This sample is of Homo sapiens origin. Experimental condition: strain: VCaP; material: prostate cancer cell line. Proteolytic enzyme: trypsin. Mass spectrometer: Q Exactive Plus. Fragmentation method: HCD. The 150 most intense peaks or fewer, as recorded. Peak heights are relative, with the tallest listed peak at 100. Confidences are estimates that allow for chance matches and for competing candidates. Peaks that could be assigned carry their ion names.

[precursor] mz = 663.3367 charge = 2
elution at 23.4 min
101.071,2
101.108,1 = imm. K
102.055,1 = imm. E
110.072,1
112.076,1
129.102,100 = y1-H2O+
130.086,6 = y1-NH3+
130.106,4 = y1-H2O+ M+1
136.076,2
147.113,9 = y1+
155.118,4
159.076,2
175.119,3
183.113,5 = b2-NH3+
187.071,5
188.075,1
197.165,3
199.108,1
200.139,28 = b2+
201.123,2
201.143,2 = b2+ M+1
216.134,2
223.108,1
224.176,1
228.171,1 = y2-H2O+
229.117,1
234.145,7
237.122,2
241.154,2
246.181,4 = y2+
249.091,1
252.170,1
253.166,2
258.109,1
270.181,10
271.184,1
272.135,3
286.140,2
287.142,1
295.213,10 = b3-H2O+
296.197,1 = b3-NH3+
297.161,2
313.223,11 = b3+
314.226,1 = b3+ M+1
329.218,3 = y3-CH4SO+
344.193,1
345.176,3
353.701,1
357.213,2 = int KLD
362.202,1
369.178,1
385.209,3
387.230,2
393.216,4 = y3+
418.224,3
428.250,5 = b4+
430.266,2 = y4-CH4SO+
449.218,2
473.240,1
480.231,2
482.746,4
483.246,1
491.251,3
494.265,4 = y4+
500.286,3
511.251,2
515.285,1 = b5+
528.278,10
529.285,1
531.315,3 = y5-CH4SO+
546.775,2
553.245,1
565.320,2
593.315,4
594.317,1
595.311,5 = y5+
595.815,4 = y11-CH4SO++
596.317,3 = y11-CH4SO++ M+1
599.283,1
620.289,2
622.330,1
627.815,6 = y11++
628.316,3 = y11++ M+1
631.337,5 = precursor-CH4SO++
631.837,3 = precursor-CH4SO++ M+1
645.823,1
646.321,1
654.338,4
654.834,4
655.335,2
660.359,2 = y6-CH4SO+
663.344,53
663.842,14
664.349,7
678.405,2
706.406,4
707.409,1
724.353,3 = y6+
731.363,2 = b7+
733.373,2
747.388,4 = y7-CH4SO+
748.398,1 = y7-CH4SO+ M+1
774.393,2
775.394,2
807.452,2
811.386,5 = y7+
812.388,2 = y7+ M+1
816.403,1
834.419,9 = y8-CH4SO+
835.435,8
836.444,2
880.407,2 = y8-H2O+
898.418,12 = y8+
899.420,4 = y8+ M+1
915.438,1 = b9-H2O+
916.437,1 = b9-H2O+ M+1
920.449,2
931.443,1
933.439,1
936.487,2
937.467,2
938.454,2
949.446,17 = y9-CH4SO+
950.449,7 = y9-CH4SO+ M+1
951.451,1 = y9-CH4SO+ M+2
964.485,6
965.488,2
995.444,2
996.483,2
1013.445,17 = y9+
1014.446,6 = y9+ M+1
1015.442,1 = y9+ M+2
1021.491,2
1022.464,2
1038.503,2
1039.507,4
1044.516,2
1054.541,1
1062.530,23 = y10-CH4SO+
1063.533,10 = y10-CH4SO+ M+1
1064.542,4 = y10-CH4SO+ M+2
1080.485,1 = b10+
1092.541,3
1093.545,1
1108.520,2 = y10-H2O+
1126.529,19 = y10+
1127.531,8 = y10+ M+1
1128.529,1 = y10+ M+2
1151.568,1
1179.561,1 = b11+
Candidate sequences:
1. AKLDSSETTM[+15.9949]VK [99%]
Formula: C54H96N14O22S
Precursor mass error: +3.3 ppm
Backbone bonds with an ion: 11 of 11
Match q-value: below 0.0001
Protein match: SUMO-activating enzyme subunit 1 (SAE1, Q9UBE0)
Position in protein: 197-208
Stretches of unproven order: none
Further peaks fit a co-eluting peptide: RDHALLEEQSK, charge 2, m/z 663.35; its peaks: y2+ 234.145, b2+ 272.135, y3+ 362.202, b4+ 480.231, b5+ 593.315, y5+ 620.289, y6+ 733.373, b7+ 835.435, b8+ 964.485, b9+ 1092.541